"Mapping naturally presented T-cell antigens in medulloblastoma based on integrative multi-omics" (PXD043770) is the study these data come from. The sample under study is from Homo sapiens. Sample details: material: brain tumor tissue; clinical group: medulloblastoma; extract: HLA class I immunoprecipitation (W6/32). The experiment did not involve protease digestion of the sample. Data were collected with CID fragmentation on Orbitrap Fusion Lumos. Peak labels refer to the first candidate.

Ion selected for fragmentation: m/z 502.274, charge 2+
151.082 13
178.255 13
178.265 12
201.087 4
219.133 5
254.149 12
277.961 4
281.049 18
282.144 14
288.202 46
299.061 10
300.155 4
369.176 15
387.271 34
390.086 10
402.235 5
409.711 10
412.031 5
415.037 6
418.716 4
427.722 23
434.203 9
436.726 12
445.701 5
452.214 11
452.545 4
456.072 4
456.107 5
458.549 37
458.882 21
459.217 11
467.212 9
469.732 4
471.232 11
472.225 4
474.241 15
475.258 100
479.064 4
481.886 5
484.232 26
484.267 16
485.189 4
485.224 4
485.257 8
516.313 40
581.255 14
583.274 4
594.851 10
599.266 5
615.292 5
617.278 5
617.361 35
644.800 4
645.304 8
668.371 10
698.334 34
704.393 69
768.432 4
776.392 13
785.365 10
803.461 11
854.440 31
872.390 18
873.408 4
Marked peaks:
288.202  y2+ +RL
387.271  y3+ +V
516.313  y4+ +E
617.361  y5+ +T
704.393  y6+ +S
803.461  y7+ +V
402.235  y7++
201.087  b2+ +EA
300.155  b3+ +V
617.278  b6+ +STE
436.726  b8++ +VR
282.144  b3-H2O+
369.176  b4-H2O+
599.266  b6-H2O+
698.334  b7-H2O+
854.440  b8-H2O+
427.722  b8-H2O++
Suggested sequence: EAVSTEVRL [firm, 99%]
PTMs: none; Molecular formula: C42H74N12O16; Theoretical neutral mass: 1002.5346 Da; Share of listed intensity explained: 42%; Organism: Homo sapiens